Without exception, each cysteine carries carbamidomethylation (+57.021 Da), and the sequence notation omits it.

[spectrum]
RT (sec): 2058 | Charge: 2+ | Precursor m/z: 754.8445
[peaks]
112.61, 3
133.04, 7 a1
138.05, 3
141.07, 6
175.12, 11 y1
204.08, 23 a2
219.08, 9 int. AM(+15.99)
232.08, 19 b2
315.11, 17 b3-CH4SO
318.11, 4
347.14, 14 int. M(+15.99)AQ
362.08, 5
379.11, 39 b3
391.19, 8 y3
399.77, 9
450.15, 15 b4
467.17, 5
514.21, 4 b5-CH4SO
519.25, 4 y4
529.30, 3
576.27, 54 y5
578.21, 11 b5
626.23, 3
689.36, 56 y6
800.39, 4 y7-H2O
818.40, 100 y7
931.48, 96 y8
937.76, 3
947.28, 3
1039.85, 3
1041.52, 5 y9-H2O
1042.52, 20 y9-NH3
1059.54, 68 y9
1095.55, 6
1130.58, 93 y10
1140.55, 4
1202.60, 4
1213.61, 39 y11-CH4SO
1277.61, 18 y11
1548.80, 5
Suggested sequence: CAM(+15.99)AQIEIGQSER 99%
Mods: oxidation on M3
Theoretical neutral mass: 1507.6759 Da
Precursor error: -1.0 ppm
Intensity explained: 91%
Observed mass: 1507.674 Da
Residues whose order the peaks leave open: C1-A2, S11-E12

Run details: Derived from Schistosoma mansoni. Sample details: material: esophageal fragment of adult worm; time: adult, 45 days after mouse infection. Proteins were subjected to digestion with trypsin. Instrument = Q Exactive HF.